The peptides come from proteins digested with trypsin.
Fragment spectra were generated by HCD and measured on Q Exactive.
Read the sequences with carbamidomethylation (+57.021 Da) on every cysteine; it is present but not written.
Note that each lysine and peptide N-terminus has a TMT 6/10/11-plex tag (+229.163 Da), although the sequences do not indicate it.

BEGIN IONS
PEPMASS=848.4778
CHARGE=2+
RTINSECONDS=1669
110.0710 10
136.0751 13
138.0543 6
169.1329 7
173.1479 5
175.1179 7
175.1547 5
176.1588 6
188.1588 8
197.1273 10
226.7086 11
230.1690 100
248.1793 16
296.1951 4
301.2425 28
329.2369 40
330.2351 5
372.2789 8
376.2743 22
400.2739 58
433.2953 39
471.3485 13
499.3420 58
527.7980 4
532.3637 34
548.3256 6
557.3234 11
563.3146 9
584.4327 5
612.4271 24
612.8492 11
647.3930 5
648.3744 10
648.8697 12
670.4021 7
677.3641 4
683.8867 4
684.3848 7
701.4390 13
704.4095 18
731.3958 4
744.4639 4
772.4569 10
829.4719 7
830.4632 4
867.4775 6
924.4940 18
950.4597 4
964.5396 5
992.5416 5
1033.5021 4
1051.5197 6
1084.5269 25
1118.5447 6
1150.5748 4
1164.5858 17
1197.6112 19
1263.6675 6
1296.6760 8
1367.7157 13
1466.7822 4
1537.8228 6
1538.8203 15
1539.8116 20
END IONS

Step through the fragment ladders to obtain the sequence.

The uncharged mass of the precursor at m/z 848.4778 (2+) is 1694.941 Da.

y-ion series, C-terminus onward, starting at 19.018 (water plus a proton):
y1 376.2743: +357.2565 = K(+229.16)
y2 433.2953: +57.0210 = G
y3 532.3637: +99.0684 = V
y4 647.3930: +115.0293 = D
y5 704.4095: +57.0165 = G
y6 867.4775: +163.0680 = Y
y7 924.4940: +57.0165 = G
y8 1084.5269: +160.0329 = C(+57.02)
y9 1197.6112: +113.0843 = L/I
y10 1296.6760: +99.0648 = V
y11 1367.7157: +71.0397 = A
Intact peptide (MH+) less the final y ion: 328.23 = V with the terminal +229.16

For the b series, read from the N-terminus and start from a proton (1.007):
b1 329.2369: +328.2296 = V with the terminal +229.16
b2 400.2739: +71.0370 = A
b3 499.3420: +99.0681 = V
b4 612.4271: +113.0851 = L/I
b5 772.4569: +160.0298 = C(+57.02)
b6 829.4719: +57.0150 = G
b7 992.5416: +163.0697 = Y
b9 1164.5858: +172.0442 = maybe D + G; order not shown
b10 1263.6675: +99.0817 = V
Taking water and the last b ion from MH+ leaves 414.27 = maybe G + K(+229.16); order not shown

VAVICGYGDVGK matches; calculated mass 1694.943 Da. Note that the steps do not separate L from I.

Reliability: 0.99
Peaks accounted for: 136.0751 = imm(Y); 230.1690 = cleaved tag; 301.2425 = a1; 329.2369 = b1; 330.2351 = b1 13C; 372.2789 = a2; 376.2743 = y1; 400.2739 = b2; 433.2953 = y2; 471.3485 = a3; 499.3420 = b3; 532.3637 = y3; 584.4327 = a4; 612.4271 = b4; 647.3930 = y4; 704.4095 = y5; 744.4639 = a5; 772.4569 = b5; 829.4719 = b6; 830.4632 = b6 13C; 867.4775 = y6; 924.4940 = y7; 964.5396 = a7; 992.5416 = b7; 1084.5269 = y8; 1164.5858 = b9; 1197.6112 = y9; 1263.6675 = b10; 1296.6760 = y10; 1367.7157 = y11